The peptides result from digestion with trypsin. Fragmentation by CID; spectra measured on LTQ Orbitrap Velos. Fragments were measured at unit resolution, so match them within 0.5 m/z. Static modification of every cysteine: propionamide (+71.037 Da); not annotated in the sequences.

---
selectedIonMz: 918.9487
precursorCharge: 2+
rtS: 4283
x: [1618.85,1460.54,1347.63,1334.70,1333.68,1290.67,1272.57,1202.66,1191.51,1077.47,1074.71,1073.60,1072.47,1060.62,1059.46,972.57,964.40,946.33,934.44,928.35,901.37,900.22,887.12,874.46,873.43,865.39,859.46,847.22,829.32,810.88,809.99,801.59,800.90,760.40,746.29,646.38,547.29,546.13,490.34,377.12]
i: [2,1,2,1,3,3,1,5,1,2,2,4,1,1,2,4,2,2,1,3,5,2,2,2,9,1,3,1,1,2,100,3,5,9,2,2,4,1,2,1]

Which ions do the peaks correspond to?
809.99 -> y_15++; 873.43 -> y_8; 760.40 -> y_7; 800.90 -> y_15-H2O++; 1202.66 -> y_11; 1073.60 -> y_10; 972.57 -> y_9; 547.29 -> y_5; 1290.67 -> b_12; 1333.68 -> y_12; 874.46 -> y_8 iso1; 1074.71 -> y_10 iso1; 1077.47 -> b_10; 964.40 -> b_9; 946.33 -> b_9-H2O; 646.38 -> y_6; 1059.46 -> b_10-H2O; 1347.63 -> b_13; 746.29 -> b_7-H2O; 490.34 -> y_4; 865.39 -> b_8; 1191.51 -> b_11; 1272.57 -> b_12-H2O; 1060.62 -> b_10-H2O iso1; 1334.70 -> y_12 iso1

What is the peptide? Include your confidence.
SMPGMMETVLNVGLTEK
Confidence in the match: very strong

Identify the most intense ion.
m/z 809.99, ion y_15++, the last 15 residues (PGMMETVLNVGLTEK), charge 2+.

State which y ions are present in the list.
y4, y5, y6, y7, y8, y9, y10, y11, y12 and y15.